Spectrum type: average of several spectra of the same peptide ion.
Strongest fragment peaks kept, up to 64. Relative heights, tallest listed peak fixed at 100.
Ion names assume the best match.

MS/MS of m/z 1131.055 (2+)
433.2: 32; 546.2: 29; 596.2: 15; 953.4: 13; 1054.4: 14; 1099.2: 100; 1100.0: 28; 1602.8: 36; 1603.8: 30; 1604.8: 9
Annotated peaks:
433.2	y5+
596.2	y6+
953.4	y9+
1054.4	y10+
1602.8	y16+
546.2	b5+
1603.8	y16+ isotope
Matches:
* IM[Oxidation]GLDLPSGGHLTHGYYTAGGK (0.90)
Calculated monoisotopic mass: 2260.0947 Da
Share of listed intensity explained: 55%
Bonds covered: 6 of 21
Order not shown by the fragments: I1-D5, P7-L12, H14-Y16, T18-K22

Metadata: The analysed material came from Zea mays. Fragmentation method: HCD. Fragment masses are of low resolution, good to about 0.5 m/z.